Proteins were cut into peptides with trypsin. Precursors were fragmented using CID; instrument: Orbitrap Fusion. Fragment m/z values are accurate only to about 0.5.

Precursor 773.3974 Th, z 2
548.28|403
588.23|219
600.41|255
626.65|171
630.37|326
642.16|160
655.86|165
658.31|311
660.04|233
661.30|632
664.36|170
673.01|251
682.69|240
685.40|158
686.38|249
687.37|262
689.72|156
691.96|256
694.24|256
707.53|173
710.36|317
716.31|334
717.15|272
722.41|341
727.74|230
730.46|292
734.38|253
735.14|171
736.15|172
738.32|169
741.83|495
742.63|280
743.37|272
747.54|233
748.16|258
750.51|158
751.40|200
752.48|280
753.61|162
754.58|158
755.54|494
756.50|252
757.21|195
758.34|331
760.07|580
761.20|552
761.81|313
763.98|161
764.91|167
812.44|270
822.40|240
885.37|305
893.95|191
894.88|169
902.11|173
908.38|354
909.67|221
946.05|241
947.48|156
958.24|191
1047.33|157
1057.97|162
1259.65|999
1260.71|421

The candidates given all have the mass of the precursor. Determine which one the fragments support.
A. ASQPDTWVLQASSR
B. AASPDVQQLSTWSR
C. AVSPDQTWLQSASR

Option A: ASQPDTWVLQASSR.

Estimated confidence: 99%
Interpreted peaks: 548.28 y5, 630.37 y11++, 661.30 y6, 743.37 y7-NH3, 885.37 b8, 1259.65 y11, 1260.71 y11 isotope